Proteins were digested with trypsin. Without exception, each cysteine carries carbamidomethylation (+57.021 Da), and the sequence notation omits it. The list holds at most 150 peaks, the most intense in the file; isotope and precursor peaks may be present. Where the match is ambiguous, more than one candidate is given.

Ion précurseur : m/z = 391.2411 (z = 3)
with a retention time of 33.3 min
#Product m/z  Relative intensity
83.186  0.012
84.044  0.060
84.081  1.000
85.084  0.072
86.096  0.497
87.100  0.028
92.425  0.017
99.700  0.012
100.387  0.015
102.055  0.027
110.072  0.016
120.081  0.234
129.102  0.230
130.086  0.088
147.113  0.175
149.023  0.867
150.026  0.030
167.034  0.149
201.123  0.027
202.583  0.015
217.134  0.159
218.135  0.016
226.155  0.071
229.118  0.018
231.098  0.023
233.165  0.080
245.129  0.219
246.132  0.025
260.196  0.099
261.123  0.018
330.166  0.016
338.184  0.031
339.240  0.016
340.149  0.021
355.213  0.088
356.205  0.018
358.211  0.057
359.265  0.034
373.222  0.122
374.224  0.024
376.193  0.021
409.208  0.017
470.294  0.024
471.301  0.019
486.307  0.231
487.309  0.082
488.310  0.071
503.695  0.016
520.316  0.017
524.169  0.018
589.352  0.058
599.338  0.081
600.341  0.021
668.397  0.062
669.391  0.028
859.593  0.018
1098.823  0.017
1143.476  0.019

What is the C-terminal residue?
Lysine, symbol K.

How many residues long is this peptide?
10 residues long.

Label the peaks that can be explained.
147.11 = y1 +K, 260.20 = y2 +L, 359.27 = y3 +V, 589.35 = y5 +TE, 226.16 = b2 +KP, 373.22 = b3 +F, 486.31 = b4 +L, 129.10 = y1-H2O, 130.09 = y1-NH3, 470.29 = y4-H2O, 668.40 = y6-H2O, 355.21 = b3-H2O, 330.17 = int. TEV, 358.21 = int. PFL, 84.04 = immonium E-H2O, 84.08 = immonium K-NH3, 86.10 = immonium L/I, 102.06 = immonium E, 120.08 = immonium F, 85.08 = immonium K-NH3 isotope, 87.10 = immonium L/I isotope, 374.22 = b3 isotope, 487.31 = b4 isotope

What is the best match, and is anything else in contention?
KPFLPTEVLK (prob. 0.99)

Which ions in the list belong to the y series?
y1, y2, y3 and y5.